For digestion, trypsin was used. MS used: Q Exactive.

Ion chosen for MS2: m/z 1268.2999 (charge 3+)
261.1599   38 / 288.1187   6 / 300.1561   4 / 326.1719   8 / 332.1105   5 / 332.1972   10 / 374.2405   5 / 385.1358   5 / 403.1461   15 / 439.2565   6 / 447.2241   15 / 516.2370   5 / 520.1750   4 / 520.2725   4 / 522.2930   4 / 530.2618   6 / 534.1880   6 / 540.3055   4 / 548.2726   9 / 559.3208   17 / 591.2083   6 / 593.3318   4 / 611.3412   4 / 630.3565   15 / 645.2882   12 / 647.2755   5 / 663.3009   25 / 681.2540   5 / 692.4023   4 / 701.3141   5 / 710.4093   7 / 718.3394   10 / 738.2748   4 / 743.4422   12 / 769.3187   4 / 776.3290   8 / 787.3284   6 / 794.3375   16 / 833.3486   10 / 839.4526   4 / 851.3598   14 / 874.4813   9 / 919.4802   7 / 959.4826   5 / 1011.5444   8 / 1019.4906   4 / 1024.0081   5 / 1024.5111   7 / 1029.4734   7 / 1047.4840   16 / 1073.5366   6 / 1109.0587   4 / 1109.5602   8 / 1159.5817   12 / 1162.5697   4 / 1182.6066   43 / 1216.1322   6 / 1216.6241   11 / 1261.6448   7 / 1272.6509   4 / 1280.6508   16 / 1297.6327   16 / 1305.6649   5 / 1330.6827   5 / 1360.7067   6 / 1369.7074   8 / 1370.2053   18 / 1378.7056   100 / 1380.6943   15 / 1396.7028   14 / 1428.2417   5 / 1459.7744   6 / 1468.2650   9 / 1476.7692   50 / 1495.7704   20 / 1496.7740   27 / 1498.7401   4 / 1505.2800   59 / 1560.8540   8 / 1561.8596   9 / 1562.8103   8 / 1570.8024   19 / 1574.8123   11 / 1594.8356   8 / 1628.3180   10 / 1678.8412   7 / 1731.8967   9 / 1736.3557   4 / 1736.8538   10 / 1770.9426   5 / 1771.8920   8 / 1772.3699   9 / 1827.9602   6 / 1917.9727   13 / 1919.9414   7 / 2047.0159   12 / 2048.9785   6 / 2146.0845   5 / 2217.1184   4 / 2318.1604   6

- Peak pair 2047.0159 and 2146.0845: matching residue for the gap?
  Difference 99.0686, in line with valine (V) (residue mass 99.0684).

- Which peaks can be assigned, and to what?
  y3 +NLK (374.2405), y5 +GQ (559.3208), y6 +A (630.3565), y7 +L (743.4422), y8 +M (874.4813), y9 +H (1011.5444), y11 +GN (1182.6066), y12 +D (1297.6327), y13 +V (1396.7028), y14 +V (1495.7704), y15 +V (1594.8356), y16 +H (1731.8967), y18 +GE (1917.9727), y18++ (959.4826), y19 +E (2047.0159), y19++ (1024.0081), y20 +V (2146.0845), y20++ (1073.5366), y21 +A (2217.1184), y21++ (1109.0587), y22 +T (2318.1604), y22++ (1159.5817), y23++ +I (1216.1322), y24++ +E (1280.6508), y26++ +PV (1378.7056), y27++ +V (1428.2417), y28++ +P (1476.7692), y29++ +G (1505.2800), y30++ +M (1570.8024), y31++ +D (1628.3180), y32++ +T (1678.8412), y33++ +D (1736.3557), b2 +FL (261.1599), b3 +A (332.1972), b4 +D (447.2241), b5 +T (548.2726), b6 +D (663.3009), b7 +M (794.3375), b8 +G (851.3598), b10 +PV (1047.4840), b34++ (1772.3699), y26-H2O++ (1369.7074), y26-NH3++ (1370.2053), y28-NH3++ (1468.2650), y29-NH3++ (1496.7740), b5-H2O (530.2618), b6-H2O (645.2882), b7-H2O (776.3290), b8-H2O (833.3486), b10-H2O (1029.4734), a5 (520.2725), a10 (1019.4906), internal ADT (288.1187), internal LAD (300.1561), internal PVE (326.1719), internal DTD (332.1105), internal ADTD (403.1461), internal PVEI (439.2565), internal PVPVE (522.2930), internal PVEIT (540.3055), internal PVEITA (611.3412), y19++ iso1 (1024.5111), y21++ iso1 (1109.5602), y23++ iso1 (1216.6241), y33++ iso1 (1736.8538)

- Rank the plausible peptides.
  FLADTDMGPVPVEITAVEGEHVVVDGNHMLAGQNLK [0.99]